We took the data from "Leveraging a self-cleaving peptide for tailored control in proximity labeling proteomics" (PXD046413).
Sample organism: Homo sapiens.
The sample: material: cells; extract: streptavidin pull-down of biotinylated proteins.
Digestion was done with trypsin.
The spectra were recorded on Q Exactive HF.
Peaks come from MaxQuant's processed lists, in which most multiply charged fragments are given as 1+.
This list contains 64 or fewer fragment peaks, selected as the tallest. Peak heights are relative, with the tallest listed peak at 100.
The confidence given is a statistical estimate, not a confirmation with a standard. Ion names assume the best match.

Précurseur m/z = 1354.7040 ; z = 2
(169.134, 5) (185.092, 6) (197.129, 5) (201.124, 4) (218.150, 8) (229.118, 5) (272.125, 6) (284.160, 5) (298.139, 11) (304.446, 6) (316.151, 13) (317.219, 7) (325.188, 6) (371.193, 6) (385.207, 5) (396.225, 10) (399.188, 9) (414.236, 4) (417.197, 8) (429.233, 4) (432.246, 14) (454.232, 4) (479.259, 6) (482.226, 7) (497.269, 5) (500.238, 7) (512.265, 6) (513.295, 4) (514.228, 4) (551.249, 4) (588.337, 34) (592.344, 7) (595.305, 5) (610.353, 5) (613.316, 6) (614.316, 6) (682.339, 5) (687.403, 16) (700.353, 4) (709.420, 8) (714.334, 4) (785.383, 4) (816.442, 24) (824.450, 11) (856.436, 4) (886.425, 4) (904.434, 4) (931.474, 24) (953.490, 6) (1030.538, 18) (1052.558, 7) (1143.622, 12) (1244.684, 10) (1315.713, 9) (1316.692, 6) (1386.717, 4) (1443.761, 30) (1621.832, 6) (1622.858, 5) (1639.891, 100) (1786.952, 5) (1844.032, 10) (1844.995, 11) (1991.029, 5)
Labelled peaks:
ion	m/z
int. PV-CO	169.134
int. PV	197.129
a2	201.124
y2	218.150
b2	229.118
int. GVD	272.125
b3-H2O	298.139
b3	316.151
y3	317.219
int. PVGA	325.188
int. VGVD	371.193
int. EVGV	385.207
int. PVGAA	396.225
y4-H2O	414.236
int. DSLT	417.197
b4	429.233
y4	432.246
int. PVGAAT	497.269
b5-H2O	512.265
y6	588.337
b6-H2O	613.316
y7	687.403
b7-H2O	700.353
y8	816.442
b9-H2O	904.434
y9	931.474
y10	1030.538
y11	1143.622
y12	1244.684
y13	1315.713
y15	1443.761
y17-NH3	1622.858
y17	1639.891
y18	1786.952
y20	1991.029
Possible peptides:
* LDSLTTSFGFPVGAATLVDEVGVDVAK (prob. 99%)
Mods: none; Elemental formula: C122H194N28O41; Calculated monoisotopic mass: 2707.3956 Da; Error: -0.8 ppm; Bond coverage: 18 of 26; Neutral mass: 2707.393 Da; Residues whose order the peaks leave open: L1-D2, T5-S7, F8-G9, P11-V12, G13-A14, G22-V23, A26-K27